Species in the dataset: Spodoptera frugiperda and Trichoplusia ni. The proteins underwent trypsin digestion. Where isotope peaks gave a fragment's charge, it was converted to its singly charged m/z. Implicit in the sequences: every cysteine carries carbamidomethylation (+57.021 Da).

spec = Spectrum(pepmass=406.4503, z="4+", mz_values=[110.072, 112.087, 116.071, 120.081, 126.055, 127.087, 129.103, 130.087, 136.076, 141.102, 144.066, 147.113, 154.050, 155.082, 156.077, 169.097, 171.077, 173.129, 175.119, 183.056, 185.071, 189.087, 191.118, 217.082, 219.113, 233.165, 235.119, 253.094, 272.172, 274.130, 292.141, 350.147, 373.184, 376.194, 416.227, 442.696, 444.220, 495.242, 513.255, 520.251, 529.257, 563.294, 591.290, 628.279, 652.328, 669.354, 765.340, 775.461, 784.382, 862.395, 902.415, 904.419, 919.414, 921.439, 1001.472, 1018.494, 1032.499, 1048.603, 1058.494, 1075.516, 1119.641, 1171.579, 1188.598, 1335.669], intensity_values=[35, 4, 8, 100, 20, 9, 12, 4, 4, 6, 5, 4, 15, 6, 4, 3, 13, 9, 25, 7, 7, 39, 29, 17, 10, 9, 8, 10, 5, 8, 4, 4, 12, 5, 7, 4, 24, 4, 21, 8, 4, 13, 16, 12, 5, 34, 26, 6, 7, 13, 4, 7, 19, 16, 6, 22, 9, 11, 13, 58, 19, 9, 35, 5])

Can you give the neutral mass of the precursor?
Using (m/z − 1.00728) × 4, the mass is 1621.772 Da.

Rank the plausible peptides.
1. SEAFLGPHDHSNRR, 99%

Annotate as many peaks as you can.
110.072 immonium H | 112.087 immonium R-NH3 | 120.081 immonium F | 127.087 int. GP-CO | 155.082 int. GP | 175.119 y1 | 189.087 a2 | 191.118 int. AF-CO | 217.082 b2 | 219.113 int. AF | 235.119 int. PH | 253.094 int. HD | 292.141 int. GPH | 350.147 int. PHD | 495.242 int. HSNR | 529.257 y9-H2O^2+ | 652.328 y5-NH3 | 669.354 y5 | 784.382 y6 | 904.419 y7-NH3 | 921.439 y7 | 1001.472 y8-NH3 | 1018.494 y8 | 1058.494 y9-NH3 | 1075.516 y9 | 1171.579 y10-NH3 | 1188.598 y10 | 1335.669 y11

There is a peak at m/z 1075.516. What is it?
That's y9 at m/z 1075.516, in other words the last 9 residues (GPHDHSNRR), charge 1+.

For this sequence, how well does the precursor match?
The deviation from the calculated m/z of 406.4500 is +0.7 ppm.

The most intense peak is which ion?
The signal at m/z 120.081 is annotated immonium F: the immonium ion of phenylalanine.

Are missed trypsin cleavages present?
1, namely after R13.